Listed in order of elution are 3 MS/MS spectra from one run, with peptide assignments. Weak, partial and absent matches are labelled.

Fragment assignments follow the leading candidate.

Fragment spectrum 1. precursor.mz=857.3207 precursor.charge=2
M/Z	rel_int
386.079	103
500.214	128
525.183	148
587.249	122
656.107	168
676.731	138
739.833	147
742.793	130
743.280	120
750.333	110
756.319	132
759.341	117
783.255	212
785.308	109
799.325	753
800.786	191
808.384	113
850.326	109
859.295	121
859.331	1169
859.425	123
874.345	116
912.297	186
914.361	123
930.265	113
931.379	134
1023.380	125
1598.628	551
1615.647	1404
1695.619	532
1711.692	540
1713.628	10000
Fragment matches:
y4 500.214
y5 587.249
y8 931.379
y12++ 742.793
b6 783.255
b7 912.297
y7-NH3 785.308
y8-NH3 914.361
p 1713.628
Proposed sequence: NDKS(ph)EEEQSSSS(ph)VK [40%]; alternatively NDKS(ph)EEEQSSS(ph)SVK [40%]; alternatively NDKS(ph)EEEQSS(ph)SSVK [5%]
The peaks do not settle the modification site.

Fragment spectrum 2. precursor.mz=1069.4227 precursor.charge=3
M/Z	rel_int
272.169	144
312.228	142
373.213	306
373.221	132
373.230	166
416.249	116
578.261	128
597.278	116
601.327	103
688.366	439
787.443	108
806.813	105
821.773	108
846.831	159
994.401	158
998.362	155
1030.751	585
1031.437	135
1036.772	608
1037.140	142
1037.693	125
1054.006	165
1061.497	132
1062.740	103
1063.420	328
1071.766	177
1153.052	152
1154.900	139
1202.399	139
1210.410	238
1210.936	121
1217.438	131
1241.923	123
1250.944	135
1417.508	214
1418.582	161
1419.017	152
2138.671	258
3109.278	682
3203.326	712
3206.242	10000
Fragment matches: nothing assigned
Proposed sequence: not identified

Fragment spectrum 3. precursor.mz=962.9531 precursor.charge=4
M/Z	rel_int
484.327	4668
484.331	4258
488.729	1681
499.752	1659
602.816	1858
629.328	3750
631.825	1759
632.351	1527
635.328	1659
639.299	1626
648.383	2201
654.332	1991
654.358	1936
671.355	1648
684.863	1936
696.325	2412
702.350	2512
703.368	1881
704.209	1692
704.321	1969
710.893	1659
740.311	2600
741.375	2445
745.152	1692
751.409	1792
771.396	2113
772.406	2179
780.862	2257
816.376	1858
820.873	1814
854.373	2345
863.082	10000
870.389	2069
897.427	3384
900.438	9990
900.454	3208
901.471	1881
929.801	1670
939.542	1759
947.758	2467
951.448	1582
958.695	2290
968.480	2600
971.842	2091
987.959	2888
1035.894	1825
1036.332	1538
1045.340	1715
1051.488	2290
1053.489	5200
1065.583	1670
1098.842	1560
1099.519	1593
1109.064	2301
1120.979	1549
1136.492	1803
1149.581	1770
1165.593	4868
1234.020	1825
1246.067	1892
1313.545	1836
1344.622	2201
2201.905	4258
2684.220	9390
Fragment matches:
y4 484.327
y11++ 639.299
y14++ 816.376
y24 2684.220
b8 629.328
b10 771.396
b11 900.438
b14 1165.593
y12-H3PO4++ 654.332
y20-H3PO4++ 1099.519
p-NH3++++ 958.695
Proposed sequence: TAATAAAAAAEPPAPPPPPPPEEDPEQDS(ph)GPEDLPLVR [60%]; alternatively something else [40%]

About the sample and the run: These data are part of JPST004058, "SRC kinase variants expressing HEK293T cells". Organism: Homo sapiens. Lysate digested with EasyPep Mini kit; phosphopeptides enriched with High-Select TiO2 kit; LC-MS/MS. The sample: strain: HEK293T; material: cell lysate; extract: TiO2 phosphopeptide enrichment; genotype: GFP only (control). The digestion used trypsin.